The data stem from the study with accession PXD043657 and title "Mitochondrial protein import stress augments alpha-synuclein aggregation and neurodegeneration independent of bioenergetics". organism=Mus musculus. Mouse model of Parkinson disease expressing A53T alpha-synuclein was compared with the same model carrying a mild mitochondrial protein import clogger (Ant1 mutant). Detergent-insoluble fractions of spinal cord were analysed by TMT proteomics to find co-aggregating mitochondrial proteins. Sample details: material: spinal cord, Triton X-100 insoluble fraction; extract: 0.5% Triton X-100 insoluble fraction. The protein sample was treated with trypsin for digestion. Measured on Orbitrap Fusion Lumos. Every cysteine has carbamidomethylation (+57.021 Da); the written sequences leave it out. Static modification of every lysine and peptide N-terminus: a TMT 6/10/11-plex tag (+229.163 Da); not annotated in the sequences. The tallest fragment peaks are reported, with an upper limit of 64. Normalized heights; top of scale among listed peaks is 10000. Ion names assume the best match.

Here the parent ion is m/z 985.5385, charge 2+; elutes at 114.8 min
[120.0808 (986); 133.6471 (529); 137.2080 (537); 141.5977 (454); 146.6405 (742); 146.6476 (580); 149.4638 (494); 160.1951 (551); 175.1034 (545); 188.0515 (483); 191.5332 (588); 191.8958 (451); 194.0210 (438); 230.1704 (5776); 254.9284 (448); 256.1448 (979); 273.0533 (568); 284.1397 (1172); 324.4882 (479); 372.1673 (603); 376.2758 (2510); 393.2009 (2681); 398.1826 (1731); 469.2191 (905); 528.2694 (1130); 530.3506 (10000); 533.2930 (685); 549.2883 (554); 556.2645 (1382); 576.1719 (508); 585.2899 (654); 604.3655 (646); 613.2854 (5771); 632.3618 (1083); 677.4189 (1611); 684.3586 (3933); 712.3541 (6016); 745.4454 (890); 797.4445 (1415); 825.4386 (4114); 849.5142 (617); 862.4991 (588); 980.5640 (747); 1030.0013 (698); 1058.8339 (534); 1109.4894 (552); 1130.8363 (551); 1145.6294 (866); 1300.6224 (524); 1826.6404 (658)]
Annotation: 120.0808 -> F immonium, 230.1704 -> whole tag, 256.1448 -> internal PW-CO, 284.1397 -> internal PW, 372.1673 -> internal WNA, 376.2758 -> y1, 393.2009 -> b1, 398.1826 -> internal PWN, 469.2191 -> internal PWNA, 528.2694 -> a2, 530.3506 -> y3, 556.2645 -> b2, 585.2899 -> a3, 613.2854 -> b3, 677.4189 -> y4, 684.3586 -> a4, 712.3541 -> b4, 797.4445 -> a5, 825.4386 -> b5, 862.4991 -> y6, 1145.6294 -> y8
Assignment: M[+31.9898]YGVLPWNAFPGK
Assignment confidence: 0.90
Monoisotopic mass: 1969.0537 Da
Mass error: +4.4 ppm
Intensity explained: 76%
Protein: Myelin proteolipid protein (Plp1, P60202)
Neutral mass: 1969.062 Da
Stretches of unproven order: P6-W7, N8-A9, P11-G12